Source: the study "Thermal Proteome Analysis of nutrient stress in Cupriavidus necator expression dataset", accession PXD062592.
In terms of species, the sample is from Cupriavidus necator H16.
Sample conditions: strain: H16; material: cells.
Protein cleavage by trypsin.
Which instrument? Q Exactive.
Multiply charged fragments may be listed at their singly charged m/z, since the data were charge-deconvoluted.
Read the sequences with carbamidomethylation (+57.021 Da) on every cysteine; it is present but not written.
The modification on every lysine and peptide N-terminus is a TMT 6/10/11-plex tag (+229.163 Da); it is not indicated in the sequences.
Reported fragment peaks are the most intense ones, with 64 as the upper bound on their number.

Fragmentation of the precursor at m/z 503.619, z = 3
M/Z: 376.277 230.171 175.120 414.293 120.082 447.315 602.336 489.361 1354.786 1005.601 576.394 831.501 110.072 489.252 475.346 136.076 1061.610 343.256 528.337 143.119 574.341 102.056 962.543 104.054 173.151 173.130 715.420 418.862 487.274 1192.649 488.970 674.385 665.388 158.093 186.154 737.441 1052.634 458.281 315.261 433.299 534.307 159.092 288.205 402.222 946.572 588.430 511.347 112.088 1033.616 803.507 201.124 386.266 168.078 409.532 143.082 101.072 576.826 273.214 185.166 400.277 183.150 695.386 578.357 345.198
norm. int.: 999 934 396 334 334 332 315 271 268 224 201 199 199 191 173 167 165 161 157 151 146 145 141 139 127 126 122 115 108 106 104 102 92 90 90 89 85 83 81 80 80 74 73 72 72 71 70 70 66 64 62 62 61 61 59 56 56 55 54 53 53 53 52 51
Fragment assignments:
376.277: y1 +K
447.315: y2 +A
578.357: y3 +M
665.388: y4 +S
402.222: b2 +GD
489.252: b3 +S
602.336: b4 +I
715.420: b5 +L
574.341: a4
102.056: Imm-E
104.054: Imm-M
230.171: intact tag
Peptide call: GDSILESMAK 0.99
Modifications: only the fixed ones; Chemical formula: C59[13C]8H115N13[15N]2O21S; Calculated mass: 1507.8322 Da; Bond coverage: 8 of 9; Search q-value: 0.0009; From protein: DUF853 domain-containing protein (H16_A0917, Q0KD58); Protein positions: 472-481; Species: Cupriavidus necator